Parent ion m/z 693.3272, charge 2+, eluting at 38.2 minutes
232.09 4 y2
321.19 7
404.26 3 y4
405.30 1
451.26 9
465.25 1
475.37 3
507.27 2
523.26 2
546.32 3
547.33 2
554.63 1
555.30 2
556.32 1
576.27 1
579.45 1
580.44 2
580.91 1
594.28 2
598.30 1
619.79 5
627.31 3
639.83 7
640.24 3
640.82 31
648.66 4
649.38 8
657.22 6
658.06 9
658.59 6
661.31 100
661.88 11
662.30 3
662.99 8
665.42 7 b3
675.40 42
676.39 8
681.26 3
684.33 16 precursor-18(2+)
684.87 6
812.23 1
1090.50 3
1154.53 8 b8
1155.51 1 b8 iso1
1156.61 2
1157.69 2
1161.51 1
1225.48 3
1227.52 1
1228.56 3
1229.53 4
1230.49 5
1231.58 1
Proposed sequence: (tmtpro)-C(cam)AEM(ox)LGGDGR, probable
Modified residues: a TMTpro tag on the N-terminus, carbamidomethylation on C1 and oxidation on M4
Theoretical neutral mass: 1384.6400 Da
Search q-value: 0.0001
Protein match: Choline dehydrogenase (KY5_4921, A0A291QE08)
Organism: Streptomyces formicae
Residues whose order the peaks leave open: C1-E3, M4-G6, G7-D8, G9-R10

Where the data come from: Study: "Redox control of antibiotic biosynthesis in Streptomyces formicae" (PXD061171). The material is from Streptomyces formicae. The study examines how the formicamycin biosynthetic gene cluster in Streptomyces formicae is regulated by its pathway-specific regulators, including the redox-sensitive MarR-family repressor ForJ. Whole-cell proteomics compared wild type with a forJ deletion mutant grown on solid medium, using TMT16plex multiplexing with high-pH reversed-phase fractionation. Sample details: material: whole-cell biomass; medium: SFM agar; time: 5 days growth. Digestion protease: trypsin. How were the spectra acquired? On Orbitrap Eclipse, using CID. Fragment masses are of low resolution, good to about 0.5 m/z.